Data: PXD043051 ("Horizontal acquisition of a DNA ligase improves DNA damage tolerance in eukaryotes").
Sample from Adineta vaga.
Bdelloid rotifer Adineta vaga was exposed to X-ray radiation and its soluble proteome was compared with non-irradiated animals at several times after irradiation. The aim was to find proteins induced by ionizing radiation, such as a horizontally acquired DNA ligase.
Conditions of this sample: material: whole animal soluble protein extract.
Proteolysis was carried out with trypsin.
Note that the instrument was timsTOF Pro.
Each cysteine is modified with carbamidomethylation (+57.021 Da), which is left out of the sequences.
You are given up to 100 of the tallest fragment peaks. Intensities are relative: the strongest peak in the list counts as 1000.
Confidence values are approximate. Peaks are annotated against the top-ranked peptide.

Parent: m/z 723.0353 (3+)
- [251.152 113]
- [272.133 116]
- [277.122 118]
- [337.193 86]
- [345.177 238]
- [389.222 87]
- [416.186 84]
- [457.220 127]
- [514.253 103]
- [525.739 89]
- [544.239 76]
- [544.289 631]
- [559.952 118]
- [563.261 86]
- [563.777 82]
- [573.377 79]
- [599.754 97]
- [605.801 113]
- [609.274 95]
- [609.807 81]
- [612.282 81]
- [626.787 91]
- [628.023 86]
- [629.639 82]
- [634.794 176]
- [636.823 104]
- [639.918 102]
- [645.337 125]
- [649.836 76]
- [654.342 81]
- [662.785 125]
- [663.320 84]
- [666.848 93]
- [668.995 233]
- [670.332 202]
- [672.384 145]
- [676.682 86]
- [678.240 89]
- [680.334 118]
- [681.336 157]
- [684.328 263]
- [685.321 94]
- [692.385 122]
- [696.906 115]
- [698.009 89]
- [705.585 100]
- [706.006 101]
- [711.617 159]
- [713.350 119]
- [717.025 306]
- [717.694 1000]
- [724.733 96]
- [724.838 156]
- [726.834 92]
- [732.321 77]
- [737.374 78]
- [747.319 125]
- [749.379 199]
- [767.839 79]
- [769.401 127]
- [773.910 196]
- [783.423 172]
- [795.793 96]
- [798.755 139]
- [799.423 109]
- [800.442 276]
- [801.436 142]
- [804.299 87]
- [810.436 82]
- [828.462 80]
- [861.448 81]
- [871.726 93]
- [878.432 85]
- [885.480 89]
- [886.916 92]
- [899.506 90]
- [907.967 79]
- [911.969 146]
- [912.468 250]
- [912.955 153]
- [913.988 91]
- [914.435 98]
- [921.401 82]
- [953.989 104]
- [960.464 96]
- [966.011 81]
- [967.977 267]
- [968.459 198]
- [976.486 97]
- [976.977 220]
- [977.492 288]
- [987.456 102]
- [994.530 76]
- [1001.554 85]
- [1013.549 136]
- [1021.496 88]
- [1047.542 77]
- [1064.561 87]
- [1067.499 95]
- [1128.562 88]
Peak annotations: 544.289 (y4) | 672.384 (y5 +K) | 800.442 (y6 +Q) | 899.506 (y7 +V) | 1013.549 (y8 +N) | 645.337 (y10^2 +FE) | 773.910 (y12^2 +KE) | 911.969 (y14^2 +FE) | 976.486 (y15^2 +E) | 345.177 (b3 +SKE) | 749.379 (b6 +FEK) | 878.432 (b7 +E) | 634.794 (b10^2 +FEN) | 684.328 (b11^2 +V) | 953.989 (b15^2) | 783.423 (y6-NH3) | 636.823 (y10-NH3^2) | 967.977 (y15-NH3^2) | 717.025 (prec-H2O^3) | 912.468 (y14^2 M+1)
Suggested sequence: SKEFEKEFENVQKPWNK
Estimated confidence: 99%
Other possibilities: none
Modifications: none | Calculated mass: 2166.0746 Da | Mass error: +4.4 ppm | Bond coverage: 11 of 16 | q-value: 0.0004 | Order not fixed by the main ion series: S1-K2, F4-E5, F8-E9, P14-W15, N16-K17